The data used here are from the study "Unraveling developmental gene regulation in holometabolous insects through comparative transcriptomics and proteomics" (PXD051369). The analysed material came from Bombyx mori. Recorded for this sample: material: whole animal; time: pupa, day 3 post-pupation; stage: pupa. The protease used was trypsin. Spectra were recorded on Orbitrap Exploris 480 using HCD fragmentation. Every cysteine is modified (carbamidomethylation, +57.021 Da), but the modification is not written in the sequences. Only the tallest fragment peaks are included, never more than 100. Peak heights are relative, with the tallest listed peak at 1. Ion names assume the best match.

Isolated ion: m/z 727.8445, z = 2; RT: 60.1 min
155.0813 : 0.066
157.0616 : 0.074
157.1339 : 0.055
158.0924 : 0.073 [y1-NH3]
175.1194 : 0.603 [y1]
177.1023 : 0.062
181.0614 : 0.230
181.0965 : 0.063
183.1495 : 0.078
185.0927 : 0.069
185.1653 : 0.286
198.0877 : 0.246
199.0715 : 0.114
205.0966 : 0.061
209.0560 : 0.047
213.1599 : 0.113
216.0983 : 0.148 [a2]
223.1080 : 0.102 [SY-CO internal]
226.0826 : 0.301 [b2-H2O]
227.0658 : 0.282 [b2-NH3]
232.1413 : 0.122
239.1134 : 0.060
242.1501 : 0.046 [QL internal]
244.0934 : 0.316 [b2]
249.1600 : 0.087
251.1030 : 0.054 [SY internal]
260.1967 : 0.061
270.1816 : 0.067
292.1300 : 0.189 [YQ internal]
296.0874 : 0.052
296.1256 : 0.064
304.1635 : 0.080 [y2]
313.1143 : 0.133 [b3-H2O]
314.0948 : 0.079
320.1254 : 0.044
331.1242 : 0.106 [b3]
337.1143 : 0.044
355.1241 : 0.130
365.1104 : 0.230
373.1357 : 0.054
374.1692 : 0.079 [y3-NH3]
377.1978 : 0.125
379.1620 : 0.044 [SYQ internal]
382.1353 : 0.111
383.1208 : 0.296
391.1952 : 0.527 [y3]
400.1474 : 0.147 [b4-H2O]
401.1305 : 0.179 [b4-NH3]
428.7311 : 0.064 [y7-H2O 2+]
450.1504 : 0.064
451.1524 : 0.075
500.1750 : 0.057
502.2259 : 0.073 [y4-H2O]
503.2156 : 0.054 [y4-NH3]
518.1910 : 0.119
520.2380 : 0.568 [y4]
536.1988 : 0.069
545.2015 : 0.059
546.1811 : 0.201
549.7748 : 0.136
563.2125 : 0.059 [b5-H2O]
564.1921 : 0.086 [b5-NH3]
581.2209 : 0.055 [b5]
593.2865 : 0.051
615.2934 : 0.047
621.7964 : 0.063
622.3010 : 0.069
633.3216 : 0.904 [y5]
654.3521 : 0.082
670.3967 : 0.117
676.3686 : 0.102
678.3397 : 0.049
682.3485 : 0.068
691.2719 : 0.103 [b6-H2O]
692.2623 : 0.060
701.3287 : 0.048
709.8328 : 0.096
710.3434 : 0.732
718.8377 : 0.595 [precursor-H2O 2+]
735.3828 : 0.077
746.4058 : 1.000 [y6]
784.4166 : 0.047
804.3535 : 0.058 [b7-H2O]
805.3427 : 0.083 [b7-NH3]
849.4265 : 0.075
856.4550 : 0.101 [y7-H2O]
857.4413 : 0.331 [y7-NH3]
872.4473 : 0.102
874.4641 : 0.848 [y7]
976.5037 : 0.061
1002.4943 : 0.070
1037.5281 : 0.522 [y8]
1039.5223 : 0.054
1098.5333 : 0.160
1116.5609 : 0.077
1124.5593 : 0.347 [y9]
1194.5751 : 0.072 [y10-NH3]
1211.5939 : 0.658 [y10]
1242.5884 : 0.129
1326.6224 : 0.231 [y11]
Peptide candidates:
- QDSSYQLLESER	very strong, 99%
Molecular formula: C60H95N17O25 | Theoretical neutral mass: 1453.6685 Da | Error: +4.1 ppm | Cleavages seen: 11 of 11 | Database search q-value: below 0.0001 | Order not fixed by the main ion series: none